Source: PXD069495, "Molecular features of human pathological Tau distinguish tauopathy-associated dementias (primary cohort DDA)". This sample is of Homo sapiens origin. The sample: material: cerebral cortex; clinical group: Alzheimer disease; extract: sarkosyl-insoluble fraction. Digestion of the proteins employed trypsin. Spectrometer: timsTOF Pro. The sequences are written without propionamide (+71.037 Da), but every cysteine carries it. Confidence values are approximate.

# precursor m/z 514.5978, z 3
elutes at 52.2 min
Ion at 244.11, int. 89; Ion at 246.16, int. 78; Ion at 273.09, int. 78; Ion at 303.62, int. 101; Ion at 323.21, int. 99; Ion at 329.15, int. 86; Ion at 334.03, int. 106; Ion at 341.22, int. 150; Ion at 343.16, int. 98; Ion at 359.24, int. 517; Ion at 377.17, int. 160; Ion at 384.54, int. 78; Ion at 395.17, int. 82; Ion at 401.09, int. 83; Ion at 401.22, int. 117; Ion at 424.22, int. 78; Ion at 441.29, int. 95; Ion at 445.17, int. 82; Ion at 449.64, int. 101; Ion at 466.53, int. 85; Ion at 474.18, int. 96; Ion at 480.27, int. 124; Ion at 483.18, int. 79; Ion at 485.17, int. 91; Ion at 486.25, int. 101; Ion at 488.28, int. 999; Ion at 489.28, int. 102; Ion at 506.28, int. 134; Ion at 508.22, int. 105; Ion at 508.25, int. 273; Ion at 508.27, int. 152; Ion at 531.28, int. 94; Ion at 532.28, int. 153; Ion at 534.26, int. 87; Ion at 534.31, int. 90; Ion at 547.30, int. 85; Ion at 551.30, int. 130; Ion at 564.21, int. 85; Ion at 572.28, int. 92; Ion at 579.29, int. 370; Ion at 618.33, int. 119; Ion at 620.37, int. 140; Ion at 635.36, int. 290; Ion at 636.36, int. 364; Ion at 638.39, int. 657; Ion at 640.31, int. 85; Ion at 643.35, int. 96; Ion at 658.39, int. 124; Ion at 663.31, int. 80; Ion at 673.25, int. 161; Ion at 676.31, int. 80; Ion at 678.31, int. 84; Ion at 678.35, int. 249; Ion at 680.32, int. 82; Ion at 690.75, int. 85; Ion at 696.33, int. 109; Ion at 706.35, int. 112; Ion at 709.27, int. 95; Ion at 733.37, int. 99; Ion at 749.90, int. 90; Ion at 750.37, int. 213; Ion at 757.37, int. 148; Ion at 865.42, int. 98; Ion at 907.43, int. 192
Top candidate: GEAHLAVNDFELAR, probability 99%
Mods: none | Theoretical neutral mass: 1540.7634 Da | Precursor error: +5.3 ppm | Share of listed intensity explained: 35% | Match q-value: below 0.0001 | From protein: Peptidyl-prolyl cis-trans isomerase FKBP4 (FKBP4, Q02790) | Neutral mass: 1540.772 Da | Residues the ladder does not order: G1-H4, A13-R14
Labelled peaks: y2+ (246.16); y3+ (359.24); b4+ (395.17); y4+ (488.28); b5+ (508.25); b6+ (579.29); y5-NH3+ (618.33); y5+ (635.36); b7+ (678.35); y6+ (750.37); b9+ (907.43)
Looks chimeric with: SKESVPEFPLSPPK, charge 3, m/z 514.61; its peaks: y3+ (341.22); b5+ (531.28); y6+ (638.39); b7+ (757.37)